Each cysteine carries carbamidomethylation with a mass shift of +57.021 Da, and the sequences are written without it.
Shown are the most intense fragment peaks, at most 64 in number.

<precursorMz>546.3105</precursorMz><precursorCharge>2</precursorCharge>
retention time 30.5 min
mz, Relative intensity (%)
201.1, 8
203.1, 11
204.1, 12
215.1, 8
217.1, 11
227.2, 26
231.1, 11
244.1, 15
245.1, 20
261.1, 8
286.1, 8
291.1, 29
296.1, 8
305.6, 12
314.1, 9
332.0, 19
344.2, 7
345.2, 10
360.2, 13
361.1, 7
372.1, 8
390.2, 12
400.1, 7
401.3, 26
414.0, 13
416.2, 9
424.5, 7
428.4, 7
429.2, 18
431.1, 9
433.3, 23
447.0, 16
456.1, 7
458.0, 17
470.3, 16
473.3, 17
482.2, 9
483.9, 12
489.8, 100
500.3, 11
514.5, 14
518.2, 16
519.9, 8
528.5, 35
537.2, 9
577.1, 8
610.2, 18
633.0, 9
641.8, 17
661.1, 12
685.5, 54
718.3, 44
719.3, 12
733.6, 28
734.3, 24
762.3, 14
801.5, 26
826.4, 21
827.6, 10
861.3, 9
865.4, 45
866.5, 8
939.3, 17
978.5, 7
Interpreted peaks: {"204.1": "y2 +GK", "291.1": "y3 +S", "390.2": "y4 +V", "718.3": "y8", "865.4": "y9 +M[+15.9949]", "433.3": "y9++", "978.5": "y10 +L", "489.8": "y10++", "227.2": "b2 +IL", "431.1": "b4 +M[+15.9949]G", "801.5": "b8", "372.1": "y4-H2O", "470.3": "b5-H2O", "537.2": "precursor-H2O++", "719.3": "y8 isotope", "866.5": "y9 isotope"}
Peptide: ILM[+15.9949]GGTLVSGK
Estimated probability: 99%
Molecular formula: C47H86N12O15S; Precursor error: +0.7 ppm; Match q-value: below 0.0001; Organism: Bacillus subtilis; Measured neutral mass: 1090.606 Da

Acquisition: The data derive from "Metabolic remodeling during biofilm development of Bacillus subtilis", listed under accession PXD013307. The origin of the sample is Bacillus subtilis subsp. subtilis NCIB 3610 = ATCC 6051 = DSM 10. Recorded for this sample: strain: NCIB 3610; material: pellicle biofilm cells; time: 32 h. Protein digestion was performed with trypsin. Ion dissociation was performed by HCD. Fragments were measured at unit resolution, so match them within 0.5 m/z.